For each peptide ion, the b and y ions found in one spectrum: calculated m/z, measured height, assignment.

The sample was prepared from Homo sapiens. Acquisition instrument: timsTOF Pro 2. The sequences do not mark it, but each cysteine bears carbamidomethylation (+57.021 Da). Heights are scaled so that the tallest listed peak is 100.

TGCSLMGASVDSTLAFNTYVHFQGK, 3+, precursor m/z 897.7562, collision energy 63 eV
- 240.134;99 y4++
- 479.261;19 y4
- 519.223;64 b5
- 547.275;84 y9++
- 616.320;96 y5
- 650.264;77 b6
- 715.389;83 y6
- 878.452;100 y7
- 957.473;67 y17++
- 979.500;59 y8
- 1093.542;93 y9
- 1166.482;76 b12
- 1240.611;29 y10
- 1295.607;31 y24++
- 1311.648;31 y11
- 1727.839;29 y15

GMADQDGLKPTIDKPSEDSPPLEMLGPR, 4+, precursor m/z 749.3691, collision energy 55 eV
- 272.172;31 y2
- 329.193;22 y3
- 375.133;33 b4
- 408.226;14 y7++
- 442.277;29 y4
- 456.752;33 y8++
- 505.279;27 y9++
- 573.318;41 y5
- 618.219;31 b6
- 671.819;28 b13++
- 702.360;97 y6
- 788.324;22 b8
- 815.444;63 y7
- 912.497;100 y8
- 916.419;9 b9
- 1009.550;63 y9
- 1013.472;7 b10
- 1040.025;20 y19++
- 1096.582;22 y10
- 1211.576;30 b23++
- 1211.609;24 y11
- 1227.604;15 b12
- 1333.638;15 b25++
- 1340.651;28 y12
- 1342.631;26 b13
- 1410.675;26 b27++
- 1427.683;24 y13
- 1470.726;18 b14
- 1524.736;31 y14
- 1652.831;16 y15
- 1654.811;5 b16
- 1767.858;8 y16
- 1880.942;8 y17
- 1981.990;18 y18

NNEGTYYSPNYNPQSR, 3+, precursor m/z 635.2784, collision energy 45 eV
- 262.151;53 y2
- 358.136;38 b3
- 390.210;58 y3
- 415.157;69 b4
- 487.262;72 y4
- 488.236;68 y8++
- 516.205;59 b5
- 601.305;84 y5
- 694.815;65 y11++
- 764.369;84 y6
- 878.411;100 y7
- 975.464;62 y8
- 1062.496;40 y9
- 1140.459;45 b10
- 1225.560;41 y10
- 1388.623;33 y11